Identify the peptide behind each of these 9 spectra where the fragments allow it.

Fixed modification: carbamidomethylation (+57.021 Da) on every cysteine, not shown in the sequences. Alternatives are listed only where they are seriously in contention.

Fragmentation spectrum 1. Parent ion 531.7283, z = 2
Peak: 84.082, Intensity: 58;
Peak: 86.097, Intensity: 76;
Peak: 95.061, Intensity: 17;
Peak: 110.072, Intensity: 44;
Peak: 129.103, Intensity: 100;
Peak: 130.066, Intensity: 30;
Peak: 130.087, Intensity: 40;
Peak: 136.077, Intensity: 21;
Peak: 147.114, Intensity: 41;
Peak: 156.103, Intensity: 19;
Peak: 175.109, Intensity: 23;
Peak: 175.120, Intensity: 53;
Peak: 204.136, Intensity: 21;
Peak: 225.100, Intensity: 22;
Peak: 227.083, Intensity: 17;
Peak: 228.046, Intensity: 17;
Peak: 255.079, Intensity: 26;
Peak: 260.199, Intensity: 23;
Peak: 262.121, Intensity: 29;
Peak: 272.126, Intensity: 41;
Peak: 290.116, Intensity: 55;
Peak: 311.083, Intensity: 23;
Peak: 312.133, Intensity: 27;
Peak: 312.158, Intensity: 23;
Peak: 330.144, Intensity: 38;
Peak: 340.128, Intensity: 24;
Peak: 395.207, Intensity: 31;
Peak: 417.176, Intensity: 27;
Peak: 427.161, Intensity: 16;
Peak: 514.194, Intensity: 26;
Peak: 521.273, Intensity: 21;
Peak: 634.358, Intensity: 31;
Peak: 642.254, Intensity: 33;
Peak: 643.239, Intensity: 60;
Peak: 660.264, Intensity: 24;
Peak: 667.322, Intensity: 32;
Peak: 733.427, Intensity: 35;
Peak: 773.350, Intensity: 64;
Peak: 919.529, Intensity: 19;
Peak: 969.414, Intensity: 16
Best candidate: SW[+15.9949]IQN[+0.9840]SHSS (0.90) or SW[+15.9949]IQ[+0.9840]NSHSS (0.05)
Formula: C44H63N13O18 | Theoretical neutral mass: 1061.4414 Da
Peaks accounted for (first sequence):
ion	m/z
imm. L/I	86.10
imm. H	110.07
a2	262.12
b2	290.12
y3-H2O	312.13
y3	330.14
int(N[+0.9840]SH)	340.13
y4	417.18
int(N[+0.9840]SHS)	427.16
y5-H2O	514.19
y6-H2O	642.25
y6-NH3	643.24
y6	660.26
y7	773.35

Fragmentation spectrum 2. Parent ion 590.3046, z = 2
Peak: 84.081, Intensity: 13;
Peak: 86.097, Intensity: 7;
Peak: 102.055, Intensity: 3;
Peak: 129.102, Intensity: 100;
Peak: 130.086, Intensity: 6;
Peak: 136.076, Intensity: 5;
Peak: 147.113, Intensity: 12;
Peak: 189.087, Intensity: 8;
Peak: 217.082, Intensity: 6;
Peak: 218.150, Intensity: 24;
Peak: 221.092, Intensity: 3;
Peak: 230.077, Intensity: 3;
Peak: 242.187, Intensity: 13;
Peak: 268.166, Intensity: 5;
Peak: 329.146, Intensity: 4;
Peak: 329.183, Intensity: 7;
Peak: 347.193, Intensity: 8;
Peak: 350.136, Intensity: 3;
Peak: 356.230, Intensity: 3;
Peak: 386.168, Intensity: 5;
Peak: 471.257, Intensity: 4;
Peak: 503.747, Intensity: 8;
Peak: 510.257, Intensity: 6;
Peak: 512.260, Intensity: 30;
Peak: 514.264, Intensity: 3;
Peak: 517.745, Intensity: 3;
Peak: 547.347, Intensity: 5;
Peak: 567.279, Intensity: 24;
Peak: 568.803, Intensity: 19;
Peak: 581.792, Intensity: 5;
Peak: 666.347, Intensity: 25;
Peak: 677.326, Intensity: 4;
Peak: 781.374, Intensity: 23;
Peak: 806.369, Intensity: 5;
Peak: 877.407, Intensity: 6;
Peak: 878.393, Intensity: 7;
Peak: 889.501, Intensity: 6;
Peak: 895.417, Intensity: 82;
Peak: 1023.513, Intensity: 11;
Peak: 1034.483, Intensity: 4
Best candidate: [+42.0106]-LKNDVGYEAK picked at isotope +1 (0.90)
Formula: C52H83N13O18 | Theoretical neutral mass: 1177.5979 Da
Peaks accounted for:
ion	m/z
imm. K-NH3	84.08
imm. L/I	86.10
imm. E	102.06
y1-H2O	129.10
y1-NH3	130.09
imm. Y	136.08
y1	147.11
y2	218.15
int(GY)	221.09
int(ND)	230.08
int(NDV)	329.15
y3-H2O	329.18
y3	347.19
int(GYE)	350.14
int(NDVG)	386.17
y9-NH3^2	503.75
y4	510.26
y9^2	512.26
y5	567.28
y6	666.35
y7	781.37
y8-H2O	877.41
y8-NH3	878.39
y8	895.42
y9	1023.51

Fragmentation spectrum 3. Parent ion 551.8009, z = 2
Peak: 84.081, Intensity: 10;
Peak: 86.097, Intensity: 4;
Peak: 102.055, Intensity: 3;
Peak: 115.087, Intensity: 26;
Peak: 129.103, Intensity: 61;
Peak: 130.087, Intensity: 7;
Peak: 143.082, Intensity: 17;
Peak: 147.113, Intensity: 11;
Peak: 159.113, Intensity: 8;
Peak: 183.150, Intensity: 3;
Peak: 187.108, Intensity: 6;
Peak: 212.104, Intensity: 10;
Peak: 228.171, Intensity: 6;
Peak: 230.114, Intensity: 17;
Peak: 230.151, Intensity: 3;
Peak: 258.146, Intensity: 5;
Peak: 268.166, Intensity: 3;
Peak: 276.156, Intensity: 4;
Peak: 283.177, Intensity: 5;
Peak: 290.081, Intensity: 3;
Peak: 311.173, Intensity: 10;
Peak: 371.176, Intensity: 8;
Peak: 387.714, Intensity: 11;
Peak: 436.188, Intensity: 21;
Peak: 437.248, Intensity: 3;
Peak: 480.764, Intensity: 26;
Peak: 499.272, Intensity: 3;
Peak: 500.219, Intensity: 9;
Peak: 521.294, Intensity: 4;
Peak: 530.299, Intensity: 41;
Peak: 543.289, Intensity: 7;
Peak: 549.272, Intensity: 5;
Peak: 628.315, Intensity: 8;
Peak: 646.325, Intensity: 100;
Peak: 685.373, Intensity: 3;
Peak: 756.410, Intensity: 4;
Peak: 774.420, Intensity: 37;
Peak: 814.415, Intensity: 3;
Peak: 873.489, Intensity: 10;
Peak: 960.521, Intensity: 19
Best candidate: [+42.0106]-VSVKPICEK picked at isotope +1 (0.90)
Formula: C48H84N12O15S | Theoretical neutral mass: 1100.5900 Da
Peaks accounted for:
ion	m/z
imm. K-NH3	84.08
imm. L/I	86.10
imm. E	102.06
y1-H2O	129.10
y1-NH3	130.09
y1	147.11
int(SV-CO)	159.11
int(SV)	187.11
int(VK)	228.17
y2-H2O	258.15
b5-H2O^2	268.17
y2	276.16
int(CE)	290.08
int(PIC)	371.18
y6^2	387.71
y3	436.19
y7^2	437.25
y8^2	480.76
int(KPIC)	499.27
int(PICE)	500.22
y4	549.27
y5-H2O	628.32
y5	646.33
y6-H2O	756.41
y6	774.42
y7	873.49
y8	960.52

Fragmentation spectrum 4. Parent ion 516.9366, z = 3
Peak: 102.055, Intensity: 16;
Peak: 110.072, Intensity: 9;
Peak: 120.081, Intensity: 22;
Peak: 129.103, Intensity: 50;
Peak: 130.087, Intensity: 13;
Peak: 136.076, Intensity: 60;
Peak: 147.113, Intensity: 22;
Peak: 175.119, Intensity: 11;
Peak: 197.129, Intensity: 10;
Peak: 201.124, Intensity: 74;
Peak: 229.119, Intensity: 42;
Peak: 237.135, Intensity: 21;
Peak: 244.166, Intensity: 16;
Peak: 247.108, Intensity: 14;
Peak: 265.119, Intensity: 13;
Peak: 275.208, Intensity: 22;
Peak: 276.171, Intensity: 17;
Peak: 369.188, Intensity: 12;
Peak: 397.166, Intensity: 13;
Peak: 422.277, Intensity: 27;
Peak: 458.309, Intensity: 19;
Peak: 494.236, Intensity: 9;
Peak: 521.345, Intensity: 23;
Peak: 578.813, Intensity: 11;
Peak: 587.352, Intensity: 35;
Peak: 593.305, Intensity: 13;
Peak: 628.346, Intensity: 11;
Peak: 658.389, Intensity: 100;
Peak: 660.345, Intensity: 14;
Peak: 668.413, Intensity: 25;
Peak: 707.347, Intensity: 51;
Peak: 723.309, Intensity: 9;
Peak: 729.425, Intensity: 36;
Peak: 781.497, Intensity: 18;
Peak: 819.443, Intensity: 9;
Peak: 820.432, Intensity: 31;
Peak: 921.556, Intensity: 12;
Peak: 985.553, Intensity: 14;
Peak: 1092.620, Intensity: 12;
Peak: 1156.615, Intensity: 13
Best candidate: VEYGNGM[+15.9949]LFVFKK picked at isotope +1 (0.99)
Formula: C73H110N16O19S | Theoretical neutral mass: 1546.7854 Da
Peaks accounted for:
ion	m/z
imm. E	102.06
imm. F	120.08
y1-H2O	129.10
y1-NH3	130.09
imm. Y	136.08
y1	147.11
a2	201.12
b2	229.12
y2	275.21
int(FK)	276.17
y3	422.28
y4	521.35
y10^2	578.81
y11-CH4SO^2	628.35
y11^2	660.35
y5	668.41
y6	781.50
y8-CH4SO	921.56
y8	985.55
y10-CH4SO	1092.62
y10	1156.62

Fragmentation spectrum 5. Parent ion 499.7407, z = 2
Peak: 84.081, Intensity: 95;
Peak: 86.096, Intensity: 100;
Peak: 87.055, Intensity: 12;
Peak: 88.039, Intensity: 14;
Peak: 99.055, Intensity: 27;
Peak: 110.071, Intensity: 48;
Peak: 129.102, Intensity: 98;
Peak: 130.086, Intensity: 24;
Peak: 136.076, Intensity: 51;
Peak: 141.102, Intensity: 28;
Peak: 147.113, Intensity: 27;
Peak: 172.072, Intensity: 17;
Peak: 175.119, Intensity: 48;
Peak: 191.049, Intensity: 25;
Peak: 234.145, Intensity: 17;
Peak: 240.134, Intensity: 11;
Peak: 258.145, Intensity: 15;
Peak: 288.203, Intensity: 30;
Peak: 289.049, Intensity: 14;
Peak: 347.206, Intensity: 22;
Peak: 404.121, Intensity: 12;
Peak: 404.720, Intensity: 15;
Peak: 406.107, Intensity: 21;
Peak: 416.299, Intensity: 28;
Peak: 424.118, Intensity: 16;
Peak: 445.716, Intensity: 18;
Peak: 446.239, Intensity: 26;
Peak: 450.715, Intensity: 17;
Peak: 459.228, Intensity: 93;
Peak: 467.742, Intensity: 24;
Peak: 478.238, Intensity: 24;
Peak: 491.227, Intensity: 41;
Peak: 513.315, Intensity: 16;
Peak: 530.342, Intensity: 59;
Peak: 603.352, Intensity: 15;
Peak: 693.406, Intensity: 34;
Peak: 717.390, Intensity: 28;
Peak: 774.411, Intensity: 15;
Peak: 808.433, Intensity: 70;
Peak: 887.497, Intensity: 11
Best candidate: [+42.0106]-M[+15.9949]DYNKLR picked at isotope +1 (0.90)
Formula: C42H68N12O14S | Theoretical neutral mass: 996.4699 Da
Peaks accounted for:
ion	m/z
imm. K-NH3	84.08
imm. L/I	86.10
imm. N	87.06
imm. D	88.04
imm. Y	136.08
y1	175.12
y2	288.20
y5^2	347.21
y6^2	404.72
y3	416.30
y4-NH3	513.32
y4	530.34
y5	693.41
y6	808.43

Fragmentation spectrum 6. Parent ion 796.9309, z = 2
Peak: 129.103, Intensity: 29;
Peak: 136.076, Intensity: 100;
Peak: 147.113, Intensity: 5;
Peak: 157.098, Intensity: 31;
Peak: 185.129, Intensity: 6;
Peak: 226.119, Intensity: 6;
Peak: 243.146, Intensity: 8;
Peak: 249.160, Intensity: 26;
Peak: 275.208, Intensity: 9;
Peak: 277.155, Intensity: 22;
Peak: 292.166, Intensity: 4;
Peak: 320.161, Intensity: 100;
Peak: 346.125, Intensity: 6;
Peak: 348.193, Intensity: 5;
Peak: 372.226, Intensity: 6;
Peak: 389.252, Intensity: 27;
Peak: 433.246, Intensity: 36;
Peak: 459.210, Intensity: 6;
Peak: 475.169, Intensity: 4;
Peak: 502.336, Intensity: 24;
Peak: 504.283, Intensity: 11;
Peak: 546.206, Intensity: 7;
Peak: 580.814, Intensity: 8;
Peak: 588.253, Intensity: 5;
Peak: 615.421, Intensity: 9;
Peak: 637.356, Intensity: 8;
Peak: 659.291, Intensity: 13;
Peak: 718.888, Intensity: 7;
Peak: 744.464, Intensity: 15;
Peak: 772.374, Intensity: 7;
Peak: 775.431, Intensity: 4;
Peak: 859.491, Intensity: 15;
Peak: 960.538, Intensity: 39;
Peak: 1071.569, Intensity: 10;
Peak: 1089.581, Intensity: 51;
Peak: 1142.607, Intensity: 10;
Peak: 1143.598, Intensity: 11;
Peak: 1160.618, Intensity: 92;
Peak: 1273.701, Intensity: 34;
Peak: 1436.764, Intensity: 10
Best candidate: [+42.0106]-LYLAETDEIINKK picked at isotope +1 (0.99)
Formula: C72H118N16O24 | Theoretical neutral mass: 1590.8505 Da
Peaks accounted for:
ion	m/z
y1-H2O	129.10
imm. Y	136.08
y1	147.11
int(LA)	185.13
int(NK)	243.15
int(YL-CO)	249.16
y2	275.21
int(YL)	277.16
int(ETD)	346.13
int(YLA)	348.19
y3-NH3	372.23
y3	389.25
int(TDEI)	459.21
int(ETDE)	475.17
y4	502.34
y10^2	580.81
y5	615.42
y11^2	637.36
y12^2	718.89
y6	744.46
y7	859.49
y8	960.54
y9-H2O	1071.57
y9	1089.58
y10-H2O	1142.61
y10-NH3	1143.60
y10	1160.62
y11	1273.70
y12	1436.76

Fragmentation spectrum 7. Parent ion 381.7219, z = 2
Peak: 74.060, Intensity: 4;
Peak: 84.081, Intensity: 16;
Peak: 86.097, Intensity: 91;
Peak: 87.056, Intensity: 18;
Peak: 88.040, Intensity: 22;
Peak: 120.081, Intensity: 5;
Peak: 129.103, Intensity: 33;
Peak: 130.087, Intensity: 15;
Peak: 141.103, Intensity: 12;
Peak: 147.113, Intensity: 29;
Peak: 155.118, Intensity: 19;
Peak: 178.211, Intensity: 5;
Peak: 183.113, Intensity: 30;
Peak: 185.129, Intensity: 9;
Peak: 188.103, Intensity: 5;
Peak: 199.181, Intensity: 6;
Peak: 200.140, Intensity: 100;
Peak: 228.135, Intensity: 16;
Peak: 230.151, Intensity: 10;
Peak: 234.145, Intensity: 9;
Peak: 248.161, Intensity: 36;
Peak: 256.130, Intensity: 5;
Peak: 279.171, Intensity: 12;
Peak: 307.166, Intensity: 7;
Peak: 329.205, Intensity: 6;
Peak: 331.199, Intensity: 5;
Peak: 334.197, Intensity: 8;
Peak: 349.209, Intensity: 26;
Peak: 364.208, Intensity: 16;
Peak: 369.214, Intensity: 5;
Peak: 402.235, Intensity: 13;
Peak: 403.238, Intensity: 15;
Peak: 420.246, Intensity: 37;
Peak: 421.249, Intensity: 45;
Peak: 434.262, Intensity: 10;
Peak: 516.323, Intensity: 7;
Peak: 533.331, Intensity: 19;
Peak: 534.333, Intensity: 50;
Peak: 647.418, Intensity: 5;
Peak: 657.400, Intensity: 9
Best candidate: no confident match

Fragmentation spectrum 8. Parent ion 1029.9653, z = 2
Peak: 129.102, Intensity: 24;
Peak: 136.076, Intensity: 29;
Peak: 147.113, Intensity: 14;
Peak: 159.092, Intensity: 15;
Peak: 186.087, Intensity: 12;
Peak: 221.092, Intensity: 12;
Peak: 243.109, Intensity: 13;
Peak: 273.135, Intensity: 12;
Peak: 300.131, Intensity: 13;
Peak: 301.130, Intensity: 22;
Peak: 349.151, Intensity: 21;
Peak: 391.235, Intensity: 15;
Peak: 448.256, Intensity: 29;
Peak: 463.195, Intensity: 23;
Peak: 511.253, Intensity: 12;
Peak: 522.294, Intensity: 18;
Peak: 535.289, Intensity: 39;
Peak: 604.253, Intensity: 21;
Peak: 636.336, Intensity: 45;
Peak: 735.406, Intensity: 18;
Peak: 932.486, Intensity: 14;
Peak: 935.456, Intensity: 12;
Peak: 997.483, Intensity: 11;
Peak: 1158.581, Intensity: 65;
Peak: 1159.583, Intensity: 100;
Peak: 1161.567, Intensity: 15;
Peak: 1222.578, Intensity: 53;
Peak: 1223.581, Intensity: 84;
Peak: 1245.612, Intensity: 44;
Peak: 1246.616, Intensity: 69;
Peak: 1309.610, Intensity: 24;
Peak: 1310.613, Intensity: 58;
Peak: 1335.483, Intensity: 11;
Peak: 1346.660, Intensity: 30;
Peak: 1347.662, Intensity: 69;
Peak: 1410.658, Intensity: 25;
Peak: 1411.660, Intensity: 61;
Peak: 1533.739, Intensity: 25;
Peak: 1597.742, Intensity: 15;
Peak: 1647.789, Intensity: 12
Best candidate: YGQNWTSPENM[+15.9949]VTSGPFK (0.99)
Formula: C91H131N23O30S | Theoretical neutral mass: 2057.9153 Da
Peaks accounted for:
ion	m/z
y1-H2O	129.10
imm. Y	136.08
y1	147.11
imm. W	159.09
b2	221.09
int(GQN)	300.13
b3	349.15
y3	391.24
y4	448.26
b4	463.20
y5	535.29
y6	636.34
y7	735.41
y9-CH4SO	932.49
y11-CH4SO	1158.58
y11	1222.58
y12-CH4SO	1245.61
y12	1309.61
y13-CH4SO	1346.66
y13	1410.66

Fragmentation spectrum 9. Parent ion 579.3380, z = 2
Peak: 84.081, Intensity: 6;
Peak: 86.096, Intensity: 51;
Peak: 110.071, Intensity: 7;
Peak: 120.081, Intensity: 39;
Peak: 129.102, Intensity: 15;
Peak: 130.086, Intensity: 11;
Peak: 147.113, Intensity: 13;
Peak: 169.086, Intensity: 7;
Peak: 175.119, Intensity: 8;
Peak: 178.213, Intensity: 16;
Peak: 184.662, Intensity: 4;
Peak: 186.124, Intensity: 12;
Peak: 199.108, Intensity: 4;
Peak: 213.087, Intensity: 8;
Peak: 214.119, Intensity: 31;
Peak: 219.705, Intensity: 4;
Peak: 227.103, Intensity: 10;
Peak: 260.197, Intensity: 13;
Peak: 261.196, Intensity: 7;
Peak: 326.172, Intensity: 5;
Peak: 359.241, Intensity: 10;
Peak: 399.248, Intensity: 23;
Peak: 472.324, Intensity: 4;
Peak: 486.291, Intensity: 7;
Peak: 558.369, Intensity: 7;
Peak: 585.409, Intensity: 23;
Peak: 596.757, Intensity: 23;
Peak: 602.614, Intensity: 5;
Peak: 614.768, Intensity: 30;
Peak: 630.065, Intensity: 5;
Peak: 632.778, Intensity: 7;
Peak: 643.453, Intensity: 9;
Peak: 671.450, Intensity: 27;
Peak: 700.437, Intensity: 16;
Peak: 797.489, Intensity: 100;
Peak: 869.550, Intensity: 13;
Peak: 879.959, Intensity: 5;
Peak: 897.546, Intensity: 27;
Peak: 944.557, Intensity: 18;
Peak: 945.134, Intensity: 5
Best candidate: [+42.0106]-GIFPDLIIAR picked at isotope +1 (0.90)
Formula: C55H89N13O14 | Theoretical neutral mass: 1155.6652 Da
Peaks accounted for:
ion	m/z
imm. L/I	86.10
imm. F	120.08
y1	175.12
int(PD)	213.09
int(PDL)	326.17
y3	359.24
y7^2	399.25
y4	472.32
y5	585.41
y6	700.44
y7	797.49
y8	944.56

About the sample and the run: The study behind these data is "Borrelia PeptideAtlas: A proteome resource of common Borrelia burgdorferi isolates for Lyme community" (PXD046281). Organism(s): Borreliella burgdorferi. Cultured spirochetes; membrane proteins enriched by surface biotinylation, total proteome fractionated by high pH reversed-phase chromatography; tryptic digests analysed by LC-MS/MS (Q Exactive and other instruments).